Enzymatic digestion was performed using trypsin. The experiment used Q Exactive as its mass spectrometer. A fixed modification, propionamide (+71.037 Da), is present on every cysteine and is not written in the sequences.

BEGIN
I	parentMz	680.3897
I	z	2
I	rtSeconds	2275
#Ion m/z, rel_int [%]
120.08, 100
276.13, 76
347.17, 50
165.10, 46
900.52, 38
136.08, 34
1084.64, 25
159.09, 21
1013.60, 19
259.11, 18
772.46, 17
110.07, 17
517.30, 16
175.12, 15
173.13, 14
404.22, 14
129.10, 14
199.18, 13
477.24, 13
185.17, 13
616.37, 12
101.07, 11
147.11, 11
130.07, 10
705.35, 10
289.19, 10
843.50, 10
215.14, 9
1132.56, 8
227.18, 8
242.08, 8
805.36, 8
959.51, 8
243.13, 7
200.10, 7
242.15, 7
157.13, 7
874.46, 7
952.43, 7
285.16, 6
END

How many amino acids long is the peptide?
14 residues long.

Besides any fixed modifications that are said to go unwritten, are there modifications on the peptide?
No, none.

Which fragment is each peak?
120.08 = Imm-F, 276.13 = b2+, 347.17 = b3+, 900.52 = y10+, 1084.64 = y12+, 1013.60 = y11+, 259.11 = b2-NH3+, 772.46 = y8+, 517.30 = y5+, 404.22 = y4+, 129.10 = y1-H2O+, 616.37 = y6+, 101.07 = Imm-Q, 147.11 = y1+, 289.19 = y3+, 843.50 = y9+, 200.10 = QA internal, 242.15 = ALG internal, 285.16 = GAGV internal

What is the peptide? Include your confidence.
FQALGAGVVIDAAK
P(correct): 0.99

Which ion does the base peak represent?
m/z 120.08 is identified as Imm-F, representing the immonium ion of phenylalanine.

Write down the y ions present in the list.
y1, y3, y4, y5, y6, y8, y9, y10, y11 and y12.

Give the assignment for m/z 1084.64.
m/z 1084.64 = y12+; the last 12 residues (ALGAGVVIDAAK), charge 1+.